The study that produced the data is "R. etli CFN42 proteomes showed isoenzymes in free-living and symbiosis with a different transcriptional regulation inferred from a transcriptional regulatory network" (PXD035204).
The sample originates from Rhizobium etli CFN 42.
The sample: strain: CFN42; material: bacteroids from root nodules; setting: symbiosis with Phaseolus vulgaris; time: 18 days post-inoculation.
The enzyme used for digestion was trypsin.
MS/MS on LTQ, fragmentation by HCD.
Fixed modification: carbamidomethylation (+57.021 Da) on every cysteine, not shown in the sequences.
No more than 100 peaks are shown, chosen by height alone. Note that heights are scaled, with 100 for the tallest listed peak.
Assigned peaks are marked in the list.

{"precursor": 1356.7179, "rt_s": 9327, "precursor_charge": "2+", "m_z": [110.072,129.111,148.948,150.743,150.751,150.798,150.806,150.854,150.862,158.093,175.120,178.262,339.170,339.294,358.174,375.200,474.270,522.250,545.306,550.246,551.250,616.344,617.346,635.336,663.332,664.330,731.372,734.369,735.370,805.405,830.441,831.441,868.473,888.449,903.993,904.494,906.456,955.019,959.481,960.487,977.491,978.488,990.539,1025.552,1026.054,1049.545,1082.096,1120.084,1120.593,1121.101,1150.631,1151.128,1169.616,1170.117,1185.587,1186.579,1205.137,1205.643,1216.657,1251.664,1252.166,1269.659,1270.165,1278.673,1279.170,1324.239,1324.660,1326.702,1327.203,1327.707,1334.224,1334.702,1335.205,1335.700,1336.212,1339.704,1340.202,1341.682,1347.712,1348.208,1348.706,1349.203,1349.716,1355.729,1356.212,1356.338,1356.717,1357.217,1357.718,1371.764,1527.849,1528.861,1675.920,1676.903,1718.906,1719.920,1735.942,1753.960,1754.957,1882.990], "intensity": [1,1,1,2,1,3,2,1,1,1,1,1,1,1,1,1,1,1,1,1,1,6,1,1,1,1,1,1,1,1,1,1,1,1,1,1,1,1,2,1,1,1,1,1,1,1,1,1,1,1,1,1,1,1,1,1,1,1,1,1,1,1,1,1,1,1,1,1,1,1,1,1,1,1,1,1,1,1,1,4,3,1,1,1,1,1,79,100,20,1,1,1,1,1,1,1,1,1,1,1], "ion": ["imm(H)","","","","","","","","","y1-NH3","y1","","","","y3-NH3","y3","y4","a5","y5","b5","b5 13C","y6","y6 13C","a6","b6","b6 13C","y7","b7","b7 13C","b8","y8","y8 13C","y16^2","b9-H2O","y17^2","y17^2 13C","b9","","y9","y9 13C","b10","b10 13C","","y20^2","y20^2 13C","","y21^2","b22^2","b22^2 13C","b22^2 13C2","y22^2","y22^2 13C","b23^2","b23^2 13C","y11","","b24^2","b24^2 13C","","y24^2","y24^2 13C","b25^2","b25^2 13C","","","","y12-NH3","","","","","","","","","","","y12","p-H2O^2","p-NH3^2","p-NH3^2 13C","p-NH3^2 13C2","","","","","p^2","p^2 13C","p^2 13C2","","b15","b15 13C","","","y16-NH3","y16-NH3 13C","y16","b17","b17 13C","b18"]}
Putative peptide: [Gln->pyro-Glu]-QVAMHIAATAPLAIRPEEVDAAVAER
ID confidence: secure
Other candidates: -
Modified residues: cyclisation to pyroglutamate on the N-terminus
Calculated monoisotopic mass: 2711.4065 Da
Mass error: +5.4 ppm
Intensity explained: 92%
Bond coverage: 19 of 25
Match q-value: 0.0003
Source protein: Elongation factor Ts (tsf, Q2K8Y6)
Protein's organism: Rhizobium etli